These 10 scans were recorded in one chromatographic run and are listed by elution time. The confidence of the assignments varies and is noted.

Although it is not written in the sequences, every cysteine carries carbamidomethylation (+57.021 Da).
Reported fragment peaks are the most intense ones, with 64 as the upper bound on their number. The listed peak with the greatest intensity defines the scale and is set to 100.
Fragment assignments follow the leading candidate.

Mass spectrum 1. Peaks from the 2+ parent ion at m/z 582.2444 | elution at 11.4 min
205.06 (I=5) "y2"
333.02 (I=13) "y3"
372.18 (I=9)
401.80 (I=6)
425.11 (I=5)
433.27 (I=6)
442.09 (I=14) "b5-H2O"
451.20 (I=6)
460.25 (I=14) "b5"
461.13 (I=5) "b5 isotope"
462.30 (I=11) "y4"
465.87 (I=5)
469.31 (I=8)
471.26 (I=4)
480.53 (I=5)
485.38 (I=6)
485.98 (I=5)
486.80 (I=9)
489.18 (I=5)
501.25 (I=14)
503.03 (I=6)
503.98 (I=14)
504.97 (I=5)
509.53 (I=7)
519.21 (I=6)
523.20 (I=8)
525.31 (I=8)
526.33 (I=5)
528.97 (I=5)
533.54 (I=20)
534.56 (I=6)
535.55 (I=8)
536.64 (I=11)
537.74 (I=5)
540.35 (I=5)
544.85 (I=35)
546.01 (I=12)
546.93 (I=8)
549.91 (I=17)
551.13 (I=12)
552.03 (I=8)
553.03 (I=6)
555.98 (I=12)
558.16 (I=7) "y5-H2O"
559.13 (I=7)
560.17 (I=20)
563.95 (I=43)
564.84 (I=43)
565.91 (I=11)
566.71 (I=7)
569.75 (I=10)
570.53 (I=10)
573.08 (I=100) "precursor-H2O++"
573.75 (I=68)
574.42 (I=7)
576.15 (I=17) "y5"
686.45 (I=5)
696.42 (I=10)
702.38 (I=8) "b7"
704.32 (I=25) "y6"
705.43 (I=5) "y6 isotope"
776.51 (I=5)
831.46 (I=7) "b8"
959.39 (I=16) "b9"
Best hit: GESSVQNEQEG (confident)
Mods: none | Backbone bonds with an ion: 5 of 10 | Neutral mass: 1162.474 Da | Cleavage: one end was not made by the enzyme | Stretches of unproven order: G1-V5, E10-G11

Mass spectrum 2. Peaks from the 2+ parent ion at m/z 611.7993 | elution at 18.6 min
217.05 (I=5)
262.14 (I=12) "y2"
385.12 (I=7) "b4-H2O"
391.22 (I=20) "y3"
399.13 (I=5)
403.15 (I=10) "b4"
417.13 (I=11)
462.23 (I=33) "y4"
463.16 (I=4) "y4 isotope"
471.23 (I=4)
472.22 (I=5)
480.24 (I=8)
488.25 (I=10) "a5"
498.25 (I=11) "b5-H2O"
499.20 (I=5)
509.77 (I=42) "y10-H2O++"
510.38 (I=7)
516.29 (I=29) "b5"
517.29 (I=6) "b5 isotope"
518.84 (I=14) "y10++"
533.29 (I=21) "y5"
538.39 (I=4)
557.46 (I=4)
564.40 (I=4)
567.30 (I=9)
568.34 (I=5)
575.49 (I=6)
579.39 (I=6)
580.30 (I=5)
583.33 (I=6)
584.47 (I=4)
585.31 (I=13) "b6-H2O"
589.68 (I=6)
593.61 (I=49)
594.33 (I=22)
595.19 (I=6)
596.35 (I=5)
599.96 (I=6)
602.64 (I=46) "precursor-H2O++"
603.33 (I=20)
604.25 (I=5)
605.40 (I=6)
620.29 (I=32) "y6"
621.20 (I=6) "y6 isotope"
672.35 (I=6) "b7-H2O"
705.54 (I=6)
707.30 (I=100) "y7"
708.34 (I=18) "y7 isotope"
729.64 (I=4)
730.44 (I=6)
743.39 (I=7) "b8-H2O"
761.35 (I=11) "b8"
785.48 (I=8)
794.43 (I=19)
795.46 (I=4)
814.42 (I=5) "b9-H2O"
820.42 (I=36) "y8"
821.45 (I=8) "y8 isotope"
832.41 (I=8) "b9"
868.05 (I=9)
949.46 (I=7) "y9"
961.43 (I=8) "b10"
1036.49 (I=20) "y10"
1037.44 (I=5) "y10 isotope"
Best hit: VSSEISSAAESR (confident)
Mods: none | Backbone bonds with an ion: 9 of 11 | Neutral mass: 1221.584 Da | Cleavage: one end was not made by the enzyme | Stretches of unproven order: V1-S2, S11-R12

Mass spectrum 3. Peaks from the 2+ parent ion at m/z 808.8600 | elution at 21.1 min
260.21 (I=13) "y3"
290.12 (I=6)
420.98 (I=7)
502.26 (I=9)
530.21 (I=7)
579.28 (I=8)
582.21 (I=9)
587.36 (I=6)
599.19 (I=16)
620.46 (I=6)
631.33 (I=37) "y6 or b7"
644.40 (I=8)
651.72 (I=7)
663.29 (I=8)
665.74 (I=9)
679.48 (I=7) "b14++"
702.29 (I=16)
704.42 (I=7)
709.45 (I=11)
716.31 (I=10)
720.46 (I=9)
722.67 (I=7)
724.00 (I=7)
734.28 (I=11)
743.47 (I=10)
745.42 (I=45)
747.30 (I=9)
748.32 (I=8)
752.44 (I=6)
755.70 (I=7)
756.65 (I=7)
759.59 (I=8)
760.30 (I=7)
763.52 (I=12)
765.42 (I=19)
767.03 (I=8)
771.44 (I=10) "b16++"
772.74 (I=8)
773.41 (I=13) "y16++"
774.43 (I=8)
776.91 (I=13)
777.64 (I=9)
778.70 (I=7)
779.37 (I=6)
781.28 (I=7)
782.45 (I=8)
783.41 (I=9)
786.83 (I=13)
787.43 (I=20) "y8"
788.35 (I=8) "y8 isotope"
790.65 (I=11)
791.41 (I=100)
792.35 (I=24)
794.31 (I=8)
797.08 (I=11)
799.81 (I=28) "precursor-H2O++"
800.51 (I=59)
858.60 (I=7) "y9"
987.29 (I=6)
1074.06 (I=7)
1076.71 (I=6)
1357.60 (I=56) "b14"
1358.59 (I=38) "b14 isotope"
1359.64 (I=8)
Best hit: AACAEAGQAGVHAYPSG (possible); else MKTCEDPRPPNGQS (unlikely)
Neutral mass: 1615.705 Da

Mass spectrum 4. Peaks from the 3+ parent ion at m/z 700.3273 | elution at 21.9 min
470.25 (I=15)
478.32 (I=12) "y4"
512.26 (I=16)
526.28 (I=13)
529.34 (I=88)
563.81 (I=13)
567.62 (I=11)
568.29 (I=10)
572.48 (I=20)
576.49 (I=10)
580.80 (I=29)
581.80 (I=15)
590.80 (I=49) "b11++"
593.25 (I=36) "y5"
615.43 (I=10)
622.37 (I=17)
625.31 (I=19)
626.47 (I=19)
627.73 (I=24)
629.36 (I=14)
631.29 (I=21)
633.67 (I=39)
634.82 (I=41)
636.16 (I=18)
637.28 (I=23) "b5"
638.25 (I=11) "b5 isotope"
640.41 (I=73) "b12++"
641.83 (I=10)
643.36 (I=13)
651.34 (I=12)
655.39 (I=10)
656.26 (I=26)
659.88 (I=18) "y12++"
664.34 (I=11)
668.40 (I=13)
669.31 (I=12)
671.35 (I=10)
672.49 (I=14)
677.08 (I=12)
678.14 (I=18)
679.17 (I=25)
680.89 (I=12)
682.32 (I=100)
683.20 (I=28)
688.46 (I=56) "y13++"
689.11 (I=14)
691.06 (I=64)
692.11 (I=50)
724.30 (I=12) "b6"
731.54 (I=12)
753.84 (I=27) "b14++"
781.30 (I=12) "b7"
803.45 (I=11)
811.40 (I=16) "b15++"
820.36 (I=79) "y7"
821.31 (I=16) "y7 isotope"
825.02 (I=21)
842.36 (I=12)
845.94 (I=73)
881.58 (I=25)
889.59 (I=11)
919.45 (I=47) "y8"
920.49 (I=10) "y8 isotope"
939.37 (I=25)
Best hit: PEHCLSGPSSQVQVDTTEK (confident)
Mods: only the fixed ones | Backbone bonds with an ion: 7 of 18 | Neutral mass: 2097.960 Da | Cleavage: one end was not made by the enzyme | Stretches of unproven order: P1-L5, P8-Q11, Q13-V14, T16-K19

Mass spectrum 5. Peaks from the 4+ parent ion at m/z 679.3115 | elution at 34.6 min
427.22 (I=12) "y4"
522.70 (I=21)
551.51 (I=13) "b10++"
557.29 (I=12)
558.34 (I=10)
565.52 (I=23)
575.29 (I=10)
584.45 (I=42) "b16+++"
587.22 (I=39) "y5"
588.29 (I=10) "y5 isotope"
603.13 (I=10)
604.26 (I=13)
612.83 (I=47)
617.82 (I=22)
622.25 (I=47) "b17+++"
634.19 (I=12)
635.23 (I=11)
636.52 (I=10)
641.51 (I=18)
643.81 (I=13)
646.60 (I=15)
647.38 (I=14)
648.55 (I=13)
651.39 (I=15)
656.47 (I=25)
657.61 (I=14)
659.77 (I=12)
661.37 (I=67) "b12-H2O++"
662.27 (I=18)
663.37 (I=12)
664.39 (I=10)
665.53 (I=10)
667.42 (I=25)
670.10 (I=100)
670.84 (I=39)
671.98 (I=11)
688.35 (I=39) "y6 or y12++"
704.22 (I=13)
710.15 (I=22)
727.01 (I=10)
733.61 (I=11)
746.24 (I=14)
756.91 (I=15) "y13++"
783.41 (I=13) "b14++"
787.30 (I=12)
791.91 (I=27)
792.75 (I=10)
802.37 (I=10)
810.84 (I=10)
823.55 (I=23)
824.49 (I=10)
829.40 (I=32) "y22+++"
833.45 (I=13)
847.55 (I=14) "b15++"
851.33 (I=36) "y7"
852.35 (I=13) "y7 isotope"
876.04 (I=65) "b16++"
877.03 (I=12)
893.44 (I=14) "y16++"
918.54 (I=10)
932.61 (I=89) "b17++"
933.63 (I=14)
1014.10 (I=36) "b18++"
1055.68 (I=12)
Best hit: DILHLAEHDGTHPEQGLYTCAAEH (confident)
Mods: only the fixed ones | Backbone bonds with an ion: 11 of 23 | Neutral mass: 2713.217 Da | Cleavage: one end was not made by the enzyme | Stretches of unproven order: D1-I2, L3-H8, D9-G10, H12-E14, A21-H24

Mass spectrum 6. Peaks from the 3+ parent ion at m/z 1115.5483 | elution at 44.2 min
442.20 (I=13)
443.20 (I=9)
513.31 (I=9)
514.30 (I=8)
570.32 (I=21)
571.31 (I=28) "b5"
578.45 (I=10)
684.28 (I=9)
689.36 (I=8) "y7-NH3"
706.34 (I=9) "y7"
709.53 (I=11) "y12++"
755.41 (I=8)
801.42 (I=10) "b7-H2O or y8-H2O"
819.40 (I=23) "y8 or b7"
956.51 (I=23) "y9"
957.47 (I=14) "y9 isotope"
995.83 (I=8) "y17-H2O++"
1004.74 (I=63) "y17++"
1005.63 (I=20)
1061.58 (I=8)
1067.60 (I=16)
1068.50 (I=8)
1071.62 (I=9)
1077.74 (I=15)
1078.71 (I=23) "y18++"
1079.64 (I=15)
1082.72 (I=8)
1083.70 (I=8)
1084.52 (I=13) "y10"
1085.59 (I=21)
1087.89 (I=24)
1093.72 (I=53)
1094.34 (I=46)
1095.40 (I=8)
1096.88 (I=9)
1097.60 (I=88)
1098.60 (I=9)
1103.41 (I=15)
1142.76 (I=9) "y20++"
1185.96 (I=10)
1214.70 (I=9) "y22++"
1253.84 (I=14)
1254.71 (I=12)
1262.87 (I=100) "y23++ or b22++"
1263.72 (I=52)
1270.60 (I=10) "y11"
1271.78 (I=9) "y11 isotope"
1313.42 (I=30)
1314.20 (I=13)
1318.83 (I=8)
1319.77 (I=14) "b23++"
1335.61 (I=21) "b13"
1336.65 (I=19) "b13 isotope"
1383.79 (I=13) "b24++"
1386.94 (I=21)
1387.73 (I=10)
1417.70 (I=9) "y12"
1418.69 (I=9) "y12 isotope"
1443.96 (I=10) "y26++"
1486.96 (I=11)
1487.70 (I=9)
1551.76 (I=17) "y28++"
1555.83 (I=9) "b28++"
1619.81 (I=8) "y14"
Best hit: LKESLM(ox)TPGSGAFPYQ(deam)SDFWQHLQSSGLSK picked at isotope +1 (likely); else LKESLM(ox)TPGSGAFPYQSDFWQ(deam)HLQSSGLSK picked at isotope +1 (unlikely)
Neutral mass: 3343.623 Da (M+1 peak)

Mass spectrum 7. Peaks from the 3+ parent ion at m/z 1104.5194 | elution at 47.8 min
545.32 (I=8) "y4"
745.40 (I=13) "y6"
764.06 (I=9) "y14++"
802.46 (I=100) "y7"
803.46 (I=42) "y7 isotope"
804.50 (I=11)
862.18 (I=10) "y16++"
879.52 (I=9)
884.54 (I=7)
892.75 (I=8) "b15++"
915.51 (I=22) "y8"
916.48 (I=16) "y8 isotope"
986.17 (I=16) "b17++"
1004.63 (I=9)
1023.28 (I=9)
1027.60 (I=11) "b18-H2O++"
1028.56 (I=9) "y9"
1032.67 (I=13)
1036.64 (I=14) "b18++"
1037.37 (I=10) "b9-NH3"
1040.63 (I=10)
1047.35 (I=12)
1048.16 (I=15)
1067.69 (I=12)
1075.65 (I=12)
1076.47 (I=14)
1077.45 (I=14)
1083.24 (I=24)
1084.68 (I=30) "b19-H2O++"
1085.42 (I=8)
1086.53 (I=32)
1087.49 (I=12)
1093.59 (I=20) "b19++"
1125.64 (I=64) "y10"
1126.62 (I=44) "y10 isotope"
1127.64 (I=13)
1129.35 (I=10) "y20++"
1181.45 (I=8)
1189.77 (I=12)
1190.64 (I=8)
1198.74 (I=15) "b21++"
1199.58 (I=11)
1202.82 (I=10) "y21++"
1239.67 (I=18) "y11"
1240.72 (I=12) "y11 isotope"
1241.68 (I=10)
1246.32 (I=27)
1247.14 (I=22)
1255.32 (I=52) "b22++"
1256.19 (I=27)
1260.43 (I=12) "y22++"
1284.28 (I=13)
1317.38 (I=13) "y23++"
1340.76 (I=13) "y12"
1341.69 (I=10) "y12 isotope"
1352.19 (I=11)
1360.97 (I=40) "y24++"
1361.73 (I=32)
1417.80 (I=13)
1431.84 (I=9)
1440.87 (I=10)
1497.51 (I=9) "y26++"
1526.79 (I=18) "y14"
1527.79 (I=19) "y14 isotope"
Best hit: SETCISNDFYSHM(ox)PVGETNPLIGSLLQER picked at isotope +1 (possible); else SETCISNDFYSHM(ox)PVGETN(deam)PLIGSLLQER (unlikely)
Neutral mass: 3310.536 Da (M+1 peak)

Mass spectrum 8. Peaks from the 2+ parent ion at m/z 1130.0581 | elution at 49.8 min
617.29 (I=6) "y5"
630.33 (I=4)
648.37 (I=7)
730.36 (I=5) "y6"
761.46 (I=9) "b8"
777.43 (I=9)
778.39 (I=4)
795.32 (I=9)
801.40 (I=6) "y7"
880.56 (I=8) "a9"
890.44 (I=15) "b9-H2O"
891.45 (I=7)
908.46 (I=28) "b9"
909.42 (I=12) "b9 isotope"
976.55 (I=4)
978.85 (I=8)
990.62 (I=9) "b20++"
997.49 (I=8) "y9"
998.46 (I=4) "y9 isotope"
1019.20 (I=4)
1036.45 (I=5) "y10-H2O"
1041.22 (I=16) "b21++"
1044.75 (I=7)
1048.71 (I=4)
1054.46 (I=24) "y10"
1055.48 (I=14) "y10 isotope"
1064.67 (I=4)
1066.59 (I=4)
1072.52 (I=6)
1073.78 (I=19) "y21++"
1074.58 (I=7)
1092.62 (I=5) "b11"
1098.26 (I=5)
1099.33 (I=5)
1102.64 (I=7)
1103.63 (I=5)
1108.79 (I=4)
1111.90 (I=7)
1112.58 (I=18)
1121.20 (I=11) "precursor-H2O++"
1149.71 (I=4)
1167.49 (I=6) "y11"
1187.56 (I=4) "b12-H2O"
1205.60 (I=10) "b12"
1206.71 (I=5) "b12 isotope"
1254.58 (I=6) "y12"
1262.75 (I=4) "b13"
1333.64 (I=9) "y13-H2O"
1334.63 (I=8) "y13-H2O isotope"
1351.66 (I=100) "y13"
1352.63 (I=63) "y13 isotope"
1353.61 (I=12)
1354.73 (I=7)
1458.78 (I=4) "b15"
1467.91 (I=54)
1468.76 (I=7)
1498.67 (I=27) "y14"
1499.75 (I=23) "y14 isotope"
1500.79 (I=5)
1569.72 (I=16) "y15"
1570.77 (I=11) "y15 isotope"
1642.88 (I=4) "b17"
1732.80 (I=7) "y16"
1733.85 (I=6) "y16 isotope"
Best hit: IPGTSAYAFPSLGPVALAEHTC (confident)
Mods: only the fixed ones | Backbone bonds with an ion: 14 of 21 | Neutral mass: 2258.102 Da | Cleavage: one end was not made by the enzyme | Stretches of unproven order: P2-A6, P14-V15, A18-H20

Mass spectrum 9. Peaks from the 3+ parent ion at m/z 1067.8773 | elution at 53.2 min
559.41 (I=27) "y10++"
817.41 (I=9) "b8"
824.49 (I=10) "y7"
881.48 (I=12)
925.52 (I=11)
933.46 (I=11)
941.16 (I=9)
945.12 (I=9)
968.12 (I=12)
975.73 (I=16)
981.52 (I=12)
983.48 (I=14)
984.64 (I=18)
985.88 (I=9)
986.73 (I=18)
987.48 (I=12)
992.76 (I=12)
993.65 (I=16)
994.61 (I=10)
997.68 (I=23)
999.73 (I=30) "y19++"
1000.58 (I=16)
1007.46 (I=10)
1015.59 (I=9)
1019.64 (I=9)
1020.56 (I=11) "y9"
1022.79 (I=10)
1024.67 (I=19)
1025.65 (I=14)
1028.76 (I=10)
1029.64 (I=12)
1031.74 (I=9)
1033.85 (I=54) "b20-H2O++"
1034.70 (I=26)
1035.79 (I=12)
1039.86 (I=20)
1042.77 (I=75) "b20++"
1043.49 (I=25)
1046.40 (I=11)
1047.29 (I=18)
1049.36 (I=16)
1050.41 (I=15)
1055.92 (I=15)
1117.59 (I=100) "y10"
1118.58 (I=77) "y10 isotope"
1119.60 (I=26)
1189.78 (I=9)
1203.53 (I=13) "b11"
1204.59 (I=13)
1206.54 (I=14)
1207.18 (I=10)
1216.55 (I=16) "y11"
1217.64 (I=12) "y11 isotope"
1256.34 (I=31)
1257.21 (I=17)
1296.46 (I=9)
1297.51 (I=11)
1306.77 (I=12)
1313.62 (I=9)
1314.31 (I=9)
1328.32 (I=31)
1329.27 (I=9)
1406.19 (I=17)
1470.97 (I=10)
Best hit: MHATFSAAWSLPGLGQDTLVPPVYTVSQAR picked at isotope +1 (probable)
Mods: none | Backbone bonds with an ion: 6 of 29 | Neutral mass: 3200.610 Da (M+1 peak) | Stretches of unproven order: M1-A8, W9-L11, P12-L19, P22-V23, Y24-R30

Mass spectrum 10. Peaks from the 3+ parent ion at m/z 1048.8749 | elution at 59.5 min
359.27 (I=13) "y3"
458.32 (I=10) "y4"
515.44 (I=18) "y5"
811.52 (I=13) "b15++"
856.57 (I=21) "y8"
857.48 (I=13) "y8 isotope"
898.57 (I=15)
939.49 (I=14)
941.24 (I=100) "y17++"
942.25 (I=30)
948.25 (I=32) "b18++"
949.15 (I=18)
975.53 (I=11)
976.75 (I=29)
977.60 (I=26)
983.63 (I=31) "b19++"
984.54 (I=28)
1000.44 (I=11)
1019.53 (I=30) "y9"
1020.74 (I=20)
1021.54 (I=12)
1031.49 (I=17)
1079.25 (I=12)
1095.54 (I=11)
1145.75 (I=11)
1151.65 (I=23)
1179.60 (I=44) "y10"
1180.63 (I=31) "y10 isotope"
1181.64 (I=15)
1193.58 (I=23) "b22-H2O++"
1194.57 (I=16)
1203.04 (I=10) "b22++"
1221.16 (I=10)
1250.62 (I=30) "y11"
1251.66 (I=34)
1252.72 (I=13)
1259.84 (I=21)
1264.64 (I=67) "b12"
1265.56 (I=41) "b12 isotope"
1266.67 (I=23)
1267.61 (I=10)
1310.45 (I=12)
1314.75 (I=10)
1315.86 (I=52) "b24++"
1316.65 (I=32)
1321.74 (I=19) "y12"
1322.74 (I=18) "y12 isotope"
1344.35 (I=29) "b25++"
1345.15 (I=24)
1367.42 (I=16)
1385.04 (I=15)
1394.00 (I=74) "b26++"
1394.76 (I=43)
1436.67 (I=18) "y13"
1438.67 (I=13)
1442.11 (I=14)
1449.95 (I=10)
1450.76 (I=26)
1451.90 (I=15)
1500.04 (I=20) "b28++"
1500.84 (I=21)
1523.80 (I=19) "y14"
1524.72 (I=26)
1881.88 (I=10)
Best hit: IEEHFGPNAVAVPFLSDAACYDLLGVLVK (confident)
Mods: only the fixed ones | Backbone bonds with an ion: 13 of 28 | Neutral mass: 3143.603 Da | Cleavage: one end was not made by the enzyme | Stretches of unproven order: I1-V12, P13-L15, L27-V28

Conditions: Recorded for this sample: run type: standard; material: synthetic tryptic peptide pool. Mass spectrometer: Orbitrap Fusion ETD. Fragmentation method: CID. MS2 resolution: low (0.5 m/z tolerance). The sample consists of synthetic peptides.